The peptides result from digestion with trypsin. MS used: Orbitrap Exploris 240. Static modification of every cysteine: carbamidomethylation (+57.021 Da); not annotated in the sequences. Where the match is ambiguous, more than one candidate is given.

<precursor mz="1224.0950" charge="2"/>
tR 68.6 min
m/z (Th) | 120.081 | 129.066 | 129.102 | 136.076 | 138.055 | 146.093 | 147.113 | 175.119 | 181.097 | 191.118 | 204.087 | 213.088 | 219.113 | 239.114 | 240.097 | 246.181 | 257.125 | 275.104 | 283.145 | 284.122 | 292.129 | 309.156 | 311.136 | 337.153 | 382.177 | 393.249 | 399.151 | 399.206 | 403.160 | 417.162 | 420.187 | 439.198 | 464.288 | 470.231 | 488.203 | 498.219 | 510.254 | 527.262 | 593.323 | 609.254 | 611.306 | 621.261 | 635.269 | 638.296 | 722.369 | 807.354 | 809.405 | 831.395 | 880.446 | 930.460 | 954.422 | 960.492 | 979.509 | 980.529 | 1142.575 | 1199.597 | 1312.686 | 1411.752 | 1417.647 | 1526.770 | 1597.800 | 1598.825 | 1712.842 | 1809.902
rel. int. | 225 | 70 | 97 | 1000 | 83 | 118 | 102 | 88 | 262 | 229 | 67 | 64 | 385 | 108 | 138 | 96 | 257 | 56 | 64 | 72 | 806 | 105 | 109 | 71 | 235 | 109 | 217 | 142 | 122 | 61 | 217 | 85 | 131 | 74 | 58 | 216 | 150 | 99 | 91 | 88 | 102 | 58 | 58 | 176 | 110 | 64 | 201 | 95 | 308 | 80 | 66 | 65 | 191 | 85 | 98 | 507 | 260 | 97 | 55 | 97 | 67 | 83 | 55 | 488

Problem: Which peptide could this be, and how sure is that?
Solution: AFYQQPDADVIGYVASEEAFVK, 0.99

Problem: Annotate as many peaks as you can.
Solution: immonium F 120.08, y1-H2O 129.10, immonium Y 136.08, y1 147.11, a2 191.12, PD internal 213.09, b2 219.11, y2 246.18, QQ internal 257.13, PDA internal 284.12, YQ internal 292.13, b3 382.18, y3 393.25, PDAD internal 399.15, ASEE internal 417.16, YQQ internal 420.19, FYQ internal 439.20, y4 464.29, PDADV internal 498.22, y5 593.32, PDADVI internal 611.31, b5-NH3 621.26, b5 638.30, y6 722.37, y7 809.41, y8 880.45, y9 979.51, y10 1142.58, y11 1199.60, y12 1312.69, y13 1411.75, y14 1526.77, y15 1597.80, y16 1712.84, y17 1809.90

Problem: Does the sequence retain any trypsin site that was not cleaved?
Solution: Missed sites: 0.

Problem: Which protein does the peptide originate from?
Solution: Clathrin light chain (CLTB, G1T868), residues 157 to 178.

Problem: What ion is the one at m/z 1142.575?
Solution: The ion y10 accounts for m/z 1142.575: the last 10 residues (YVASEEAFVK), charge 1+.